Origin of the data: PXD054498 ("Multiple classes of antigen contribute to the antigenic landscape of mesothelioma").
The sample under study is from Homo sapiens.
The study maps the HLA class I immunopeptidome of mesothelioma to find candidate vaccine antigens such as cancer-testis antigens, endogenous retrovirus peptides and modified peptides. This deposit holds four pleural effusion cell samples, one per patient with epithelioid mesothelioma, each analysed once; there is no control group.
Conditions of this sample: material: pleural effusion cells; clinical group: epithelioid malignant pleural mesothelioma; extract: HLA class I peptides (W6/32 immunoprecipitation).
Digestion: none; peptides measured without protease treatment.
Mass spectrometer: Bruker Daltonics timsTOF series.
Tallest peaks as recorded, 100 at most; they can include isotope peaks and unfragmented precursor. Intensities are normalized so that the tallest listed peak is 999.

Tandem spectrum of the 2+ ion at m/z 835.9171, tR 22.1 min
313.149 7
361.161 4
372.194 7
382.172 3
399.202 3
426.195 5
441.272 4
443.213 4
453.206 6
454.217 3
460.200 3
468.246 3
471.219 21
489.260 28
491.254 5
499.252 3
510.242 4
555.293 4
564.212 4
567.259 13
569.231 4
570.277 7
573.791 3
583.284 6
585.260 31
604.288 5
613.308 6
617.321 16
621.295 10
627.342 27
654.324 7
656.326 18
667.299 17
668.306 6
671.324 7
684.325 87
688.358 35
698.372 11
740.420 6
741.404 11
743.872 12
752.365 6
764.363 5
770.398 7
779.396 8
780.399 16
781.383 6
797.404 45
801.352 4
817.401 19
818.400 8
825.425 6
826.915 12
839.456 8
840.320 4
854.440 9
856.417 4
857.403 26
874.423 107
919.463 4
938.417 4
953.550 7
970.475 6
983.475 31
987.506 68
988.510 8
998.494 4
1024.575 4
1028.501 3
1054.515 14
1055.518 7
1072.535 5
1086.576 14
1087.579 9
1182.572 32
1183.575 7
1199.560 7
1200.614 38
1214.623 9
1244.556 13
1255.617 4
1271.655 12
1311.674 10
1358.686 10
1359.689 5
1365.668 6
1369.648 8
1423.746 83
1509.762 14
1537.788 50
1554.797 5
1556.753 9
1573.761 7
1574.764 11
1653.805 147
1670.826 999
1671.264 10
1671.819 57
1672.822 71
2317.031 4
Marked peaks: 313.149 b3, 382.172 b4-H2O, 453.206 b5-H2O, 454.217 b5-H2O iso1, 471.219 b5, 489.260 y4, 585.260 b6, 617.321 y5, 656.326 a7, 667.299 b7-NH3, 668.306 b7-NH3 iso1, 684.325 b7, 688.358 y6, 743.872 y14²⁺, 779.396 b8-H2O, 797.404 b8, 817.401 y7, 818.400 y7 iso1, 826.915 p-H2O²⁺, 854.440 b9, 856.417 y8-H2O, 857.403 y8-NH3, 874.423 y8, 970.475 y9-NH3, 983.475 b10, 987.506 y9, 988.510 y9 iso1, 1054.515 b11, 1055.518 b11 iso1, 1086.576 y10, 1087.579 y10 iso1, 1182.572 b12, 1183.575 b12 iso1, 1200.614 y11, 1271.655 y12, 1358.686 y13, 1359.689 y13 iso1, 1423.746 b14, 1537.788 b15, 1556.753 y15-NH3, 1573.761 y15, 1574.764 y15 iso1, 1670.826 p, 1671.819 p iso1, 1672.822 p iso2
Best candidate: PSQSANVLGEAQKLND (very strong)
Precursor mass error: -4.5 ppm
Bonds covered: 14 of 15
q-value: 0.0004
Protein: Immunoglobulin G-binding protein A (spa, P38507)
Location: 72-87
Stretches of unproven order: K13-L14